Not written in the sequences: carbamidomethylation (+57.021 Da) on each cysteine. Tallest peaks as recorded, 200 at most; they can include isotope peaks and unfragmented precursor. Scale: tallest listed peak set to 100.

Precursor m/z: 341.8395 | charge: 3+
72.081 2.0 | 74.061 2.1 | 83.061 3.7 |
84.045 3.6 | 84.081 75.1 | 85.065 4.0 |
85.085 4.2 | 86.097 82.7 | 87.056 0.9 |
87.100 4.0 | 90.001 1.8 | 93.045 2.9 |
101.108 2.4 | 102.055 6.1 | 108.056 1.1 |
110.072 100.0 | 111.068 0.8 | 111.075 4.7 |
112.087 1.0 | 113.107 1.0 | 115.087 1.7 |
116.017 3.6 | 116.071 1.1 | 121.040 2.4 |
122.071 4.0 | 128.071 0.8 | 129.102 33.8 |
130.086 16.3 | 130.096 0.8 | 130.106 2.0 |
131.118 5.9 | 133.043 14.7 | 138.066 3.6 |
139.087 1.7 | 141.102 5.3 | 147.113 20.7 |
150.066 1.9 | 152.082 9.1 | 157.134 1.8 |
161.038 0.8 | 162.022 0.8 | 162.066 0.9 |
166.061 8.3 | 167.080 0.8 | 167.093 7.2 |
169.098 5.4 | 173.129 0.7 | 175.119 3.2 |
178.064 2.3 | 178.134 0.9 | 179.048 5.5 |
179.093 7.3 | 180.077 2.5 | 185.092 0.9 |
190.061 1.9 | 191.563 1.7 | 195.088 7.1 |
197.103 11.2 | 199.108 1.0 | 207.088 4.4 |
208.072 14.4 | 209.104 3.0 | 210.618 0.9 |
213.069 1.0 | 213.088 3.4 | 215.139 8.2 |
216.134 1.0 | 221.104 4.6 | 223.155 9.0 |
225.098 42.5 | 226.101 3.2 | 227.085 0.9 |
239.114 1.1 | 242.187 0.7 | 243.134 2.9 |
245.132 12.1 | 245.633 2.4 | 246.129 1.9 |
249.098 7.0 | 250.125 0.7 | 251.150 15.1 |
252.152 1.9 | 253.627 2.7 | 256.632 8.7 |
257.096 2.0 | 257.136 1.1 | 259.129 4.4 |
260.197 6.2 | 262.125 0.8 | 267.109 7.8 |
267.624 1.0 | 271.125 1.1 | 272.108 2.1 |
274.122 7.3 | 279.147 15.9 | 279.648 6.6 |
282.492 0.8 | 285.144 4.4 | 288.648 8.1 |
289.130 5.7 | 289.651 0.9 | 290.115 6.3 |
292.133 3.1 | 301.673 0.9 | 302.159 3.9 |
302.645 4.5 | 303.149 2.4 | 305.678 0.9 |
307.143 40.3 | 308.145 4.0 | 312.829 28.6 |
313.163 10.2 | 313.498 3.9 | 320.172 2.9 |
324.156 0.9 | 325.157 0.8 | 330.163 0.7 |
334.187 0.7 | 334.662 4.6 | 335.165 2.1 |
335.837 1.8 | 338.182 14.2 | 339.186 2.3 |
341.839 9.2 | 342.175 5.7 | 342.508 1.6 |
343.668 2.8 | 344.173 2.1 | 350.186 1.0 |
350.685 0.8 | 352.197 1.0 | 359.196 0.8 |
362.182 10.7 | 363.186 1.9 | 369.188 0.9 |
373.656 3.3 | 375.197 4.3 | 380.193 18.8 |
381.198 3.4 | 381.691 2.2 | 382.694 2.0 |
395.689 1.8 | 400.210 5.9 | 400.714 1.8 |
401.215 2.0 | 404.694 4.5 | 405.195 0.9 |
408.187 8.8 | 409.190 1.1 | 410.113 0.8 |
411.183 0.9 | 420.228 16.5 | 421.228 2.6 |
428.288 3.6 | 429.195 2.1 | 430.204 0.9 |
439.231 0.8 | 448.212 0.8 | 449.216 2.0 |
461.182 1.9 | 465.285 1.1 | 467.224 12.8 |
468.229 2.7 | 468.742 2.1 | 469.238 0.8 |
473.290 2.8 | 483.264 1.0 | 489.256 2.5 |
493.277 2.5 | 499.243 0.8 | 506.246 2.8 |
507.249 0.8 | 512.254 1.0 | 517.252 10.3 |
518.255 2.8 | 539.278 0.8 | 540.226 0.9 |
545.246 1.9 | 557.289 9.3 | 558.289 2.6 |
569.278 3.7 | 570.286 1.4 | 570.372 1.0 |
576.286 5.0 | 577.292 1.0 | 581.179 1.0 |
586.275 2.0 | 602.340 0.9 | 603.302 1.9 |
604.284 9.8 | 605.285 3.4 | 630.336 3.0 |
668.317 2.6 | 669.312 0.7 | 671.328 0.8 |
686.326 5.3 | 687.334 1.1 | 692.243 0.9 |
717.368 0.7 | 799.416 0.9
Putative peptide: SHLEHICK
Posterior probability: 99%
Precursor mass error: -0.1 ppm
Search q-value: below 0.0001
Organism: Mytilus edulis
Assignments: 110.072 is immonium H, 86.097 is immonium L/I, 84.081 is immonium K-NH3, 225.098 is b(2), 307.143 is y(2), 129.102 is y(1)-H2O, 312.829 is y(7)+++, 147.113 is y(1), 380.193 is internal HLE, 420.228 is y(3), 130.086 is y(1)-NH3, 279.147 is y(4)++, 251.150 is internal HL, 133.043 is immonium C(cam), 338.182 is b(3), 467.224 is b(4), 197.103 is a(2), 362.182 is internal HLE-H2O, 517.252 is internal HLEH, 313.163 is y(7)+++ isotope, 604.284 is b(5), 557.289 is y(4), 341.839 is parent+++, 223.155 is internal HL-CO, 215.139 is internal LE-CO, 267.109 is internal EH, 274.122 is internal IC, 249.098 is internal EH-H2O, 279.648 is y(4)++ isotope, 290.115 is y(2)-NH3, 102.055 is immonium E, 400.210 is y(6)++, 342.175 is parent+++ isotope, 686.326 is y(5), 576.286 is a(5), 111.075 is immonium H isotope, 334.662 is y(5)-H2O++, 302.645 is b(5)++, 207.088 is b(2)-H2O, 85.085 is immonium K-NH3 isotope, 308.145 is y(2) isotope, 87.100 is immonium L/I isotope, 313.498 is y(7)+++ 2nd isotope, 84.045 is immonium E-H2O, 381.198 is internal HLE isotope, 605.285 is b(5) isotope, 226.101 is b(2) isotope, 320.172 is b(3)-H2O, 243.134 is internal LE, 343.668 is y(5)++, 518.255 is internal HLEH isotope, 468.229 is b(4) isotope, 668.317 is y(5)-H2O, 558.289 is y(4) isotope, 421.228 is y(3) isotope, 493.277 is internal LEHI, 101.108 is immonium K, 303.149 is b(5)++ isotope, 339.186 is b(3) isotope, 344.173 is y(5)++ isotope, 74.061 is y(1)++, 335.165 is y(5)-H2O++ isotope, 468.742 is y(7)++, 130.106 is y(1)-H2O isotope, 449.216 is b(4)-H2O, 586.275 is b(5)-H2O, 246.129 is internal IC-CO, 252.152 is internal HL isotope, 363.186 is internal HLE-H2O isotope, 335.837 is parent-H2O+++, 400.714 is y(6)++ isotope, 342.508 is parent+++ 2nd isotope, 687.334 is y(5) isotope, 239.114 is internal EH-CO, 577.292 is a(5) isotope, 350.186 is b(6)-H2O++, 512.254 is parent++, 210.618 is y(3)++, 540.226 is internal EHIC, 411.183 is internal HIC, 799.416 is y(6), 439.231 is a(4), 539.278 is y(4)-H2O, 350.685 is b(6)-H2O++ isotope, 717.368 is b(6)

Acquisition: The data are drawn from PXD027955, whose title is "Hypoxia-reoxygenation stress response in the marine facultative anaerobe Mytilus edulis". Material from Mytilus edulis was analysed. Sample details: material: digestive gland mitochondria; extract: phosphoprotein enrichment; treatment: hypoxia-reoxygenation (10 min anoxia, 15 min reoxygenation). The proteins underwent trypsin digestion. The instrument used was Q Exactive.